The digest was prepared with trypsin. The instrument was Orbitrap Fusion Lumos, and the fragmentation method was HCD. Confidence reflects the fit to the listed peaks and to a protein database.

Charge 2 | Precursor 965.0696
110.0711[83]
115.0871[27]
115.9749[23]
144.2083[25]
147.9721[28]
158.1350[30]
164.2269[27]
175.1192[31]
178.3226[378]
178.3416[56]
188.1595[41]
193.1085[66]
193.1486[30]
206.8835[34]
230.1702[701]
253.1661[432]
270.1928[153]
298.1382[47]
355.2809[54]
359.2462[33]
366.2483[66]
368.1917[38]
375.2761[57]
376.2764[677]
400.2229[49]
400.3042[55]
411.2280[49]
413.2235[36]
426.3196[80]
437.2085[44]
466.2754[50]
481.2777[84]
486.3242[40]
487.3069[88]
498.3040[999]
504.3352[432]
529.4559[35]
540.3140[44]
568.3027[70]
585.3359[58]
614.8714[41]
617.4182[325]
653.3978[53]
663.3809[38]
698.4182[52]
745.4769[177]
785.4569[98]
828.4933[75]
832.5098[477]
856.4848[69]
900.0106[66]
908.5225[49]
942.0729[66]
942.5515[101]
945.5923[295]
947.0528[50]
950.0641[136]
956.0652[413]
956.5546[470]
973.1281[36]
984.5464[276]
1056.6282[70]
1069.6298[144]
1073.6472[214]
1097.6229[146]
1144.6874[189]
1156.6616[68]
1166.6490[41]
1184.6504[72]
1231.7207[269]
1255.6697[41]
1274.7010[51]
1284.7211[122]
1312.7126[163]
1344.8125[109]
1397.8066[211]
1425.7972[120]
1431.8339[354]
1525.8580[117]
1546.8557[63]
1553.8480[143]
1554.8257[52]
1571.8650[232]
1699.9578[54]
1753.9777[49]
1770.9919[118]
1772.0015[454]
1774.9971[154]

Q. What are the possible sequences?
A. IRIDSLSAQLSQLQK[TMT6plex]
Probability correct: 99%

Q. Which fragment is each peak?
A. 230.1702 [whole tag], 253.1661 [b_2-NH3], 270.1928 [b_2], 355.2809 [a_3], 359.2462 [y_1-NH3], 366.2483 [b_3-NH3], 376.2764 [y_1], 481.2777 [b_4-NH3], 486.3242 [y_2-H2O], 487.3069 [y_2-NH3], 498.3040 [b_4], 504.3352 [y_2], 540.3140 [b_10-H2O^2], 568.3027 [b_5-NH3], 585.3359 [b_5], 617.4182 [y_3], 698.4182 [b_6], 745.4769 [y_4], 785.4569 [b_7], 828.4933 [a_8], 832.5098 [y_5], 856.4848 [b_8], 900.0106 [y_14-NH3^2], 908.5225 [y_14^2], 945.5923 [y_6], 956.0652 [prec-H2O^2], 956.5546 [prec-NH3^2], 984.5464 [b_9], 1056.6282 [y_7-NH3], 1069.6298 [a_10], 1073.6472 [y_7], 1097.6229 [b_10], 1144.6874 [y_8], 1156.6616 [a_11], 1166.6490 [b_11-H2O], 1184.6504 [b_11], 1231.7207 [y_9], 1284.7211 [a_12], 1312.7126 [b_12], 1344.8125 [y_10], 1397.8066 [a_13], 1425.7972 [b_13], 1431.8339 [y_11], 1546.8557 [y_12], 1553.8480 [b_14]

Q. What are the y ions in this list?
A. y1, y2, y3, y4, y5, y6, y7, y8, y9, y10, y11, y12 and y14.

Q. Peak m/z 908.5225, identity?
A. At m/z 908.5225: y_14^2, corresponding to the last 14 residues (RIDSLSAQLSQLQK), charge 2+.